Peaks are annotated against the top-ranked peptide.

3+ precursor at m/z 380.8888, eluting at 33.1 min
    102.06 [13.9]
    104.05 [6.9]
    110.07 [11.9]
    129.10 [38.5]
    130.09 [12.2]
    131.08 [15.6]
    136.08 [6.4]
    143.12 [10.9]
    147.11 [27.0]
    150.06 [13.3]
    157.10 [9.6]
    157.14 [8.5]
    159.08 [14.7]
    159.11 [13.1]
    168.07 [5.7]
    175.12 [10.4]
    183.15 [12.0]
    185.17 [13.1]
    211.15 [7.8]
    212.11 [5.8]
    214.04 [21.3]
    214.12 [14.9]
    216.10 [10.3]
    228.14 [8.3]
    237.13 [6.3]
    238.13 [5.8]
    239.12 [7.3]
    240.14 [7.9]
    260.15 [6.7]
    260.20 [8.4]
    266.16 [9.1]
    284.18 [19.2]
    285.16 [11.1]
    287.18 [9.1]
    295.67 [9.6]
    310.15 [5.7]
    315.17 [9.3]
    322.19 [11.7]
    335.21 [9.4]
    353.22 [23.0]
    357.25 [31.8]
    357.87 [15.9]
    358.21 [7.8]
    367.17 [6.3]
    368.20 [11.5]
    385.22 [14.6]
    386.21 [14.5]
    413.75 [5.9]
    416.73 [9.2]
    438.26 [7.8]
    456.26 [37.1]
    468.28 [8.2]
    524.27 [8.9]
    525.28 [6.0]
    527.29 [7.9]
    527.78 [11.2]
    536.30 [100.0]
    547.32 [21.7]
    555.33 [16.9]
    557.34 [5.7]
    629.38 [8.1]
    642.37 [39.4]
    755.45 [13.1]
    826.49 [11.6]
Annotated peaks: 147.11 y(1)+ +K, 284.18 y(2)+ +H, 385.22 y(3)+ +T, 456.26 y(4)+ +A, 555.33 y(5)+ +V, 642.37 y(6)+ +S, 755.45 y(7)+ +L, 826.49 y(8)+ +A, 413.75 y(8)++, 159.08 b(2)+ +TG, 216.10 b(3)+ +G, 315.17 b(4)+ +V, 386.21 b(5)+ +A, 129.10 y(1)-H2O+, 130.09 y(1)-NH3+, 266.16 y(2)-H2O+, 438.26 y(4)-H2O+, 368.20 b(5)-H2O+, 131.08 a(2)+, 287.18 a(4)+, 214.12 internal GGV, 228.14 internal GVA, 285.16 internal GGVA, 310.15 internal ATH, 110.07 imm. H
Top candidate: TGGVALSVATHK [near certain, 99%]
Monoisotopic mass: 1139.6299 Da | Error: +12.9 ppm | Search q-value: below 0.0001 | Precursor neutral mass: 1139.645 Da | Order taken from the database: T1-G2

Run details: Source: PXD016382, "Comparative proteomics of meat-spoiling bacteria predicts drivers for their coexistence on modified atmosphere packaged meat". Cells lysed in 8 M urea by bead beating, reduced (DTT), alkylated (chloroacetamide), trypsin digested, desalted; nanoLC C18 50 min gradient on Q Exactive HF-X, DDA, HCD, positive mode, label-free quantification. Proteolytic enzyme: trypsin. MS/MS on Q Exactive HF-X, fragmentation by HCD.